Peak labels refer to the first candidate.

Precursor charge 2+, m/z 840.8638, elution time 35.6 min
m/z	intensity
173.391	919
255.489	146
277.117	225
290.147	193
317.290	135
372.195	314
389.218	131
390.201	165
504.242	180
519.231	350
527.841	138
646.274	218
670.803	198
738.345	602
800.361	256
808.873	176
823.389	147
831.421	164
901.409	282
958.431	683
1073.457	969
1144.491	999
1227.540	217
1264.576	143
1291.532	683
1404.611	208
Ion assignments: b2 = 277.117; y2 = 290.147; b3-H2O = 372.195; y3 = 389.218; b3 = 390.201; y4 = 504.242; b4-H2O = 519.231; y11(2+) = 646.274; y6 = 738.345; parent-CH4SO(2+) = 808.873; y7 = 901.409; y8 = 958.431; y9 = 1073.457; y10 = 1144.491; y11-CH4SO = 1227.540; y11 = 1291.532; y12 = 1404.611
Potential peptides:
1) EFIM(+15.99)ADGYSFDVDR (prob. 0.99)
Mods: oxidation on M4
Calculated mass: 1679.7137 Da
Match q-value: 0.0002
From protein: Proline--tRNA ligase (proS, A0A0D8FWE4)
Residues: 153-166
Taxon: Ferrimicrobium acidiphilum
Order taken from the database: E1-F2, S9-F10, D13-R14

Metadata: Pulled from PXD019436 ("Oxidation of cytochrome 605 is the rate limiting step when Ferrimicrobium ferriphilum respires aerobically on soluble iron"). Sample source (organism): Ferrimicrobium acidiphilum DSM 19497. Sample details: run type: fraction series; strain: DSM 19497; material: cells; fraction: basic reverse phase fraction 07. The digest was prepared with trypsin. MS2 spectra: HCD, acquired on Orbitrap Fusion.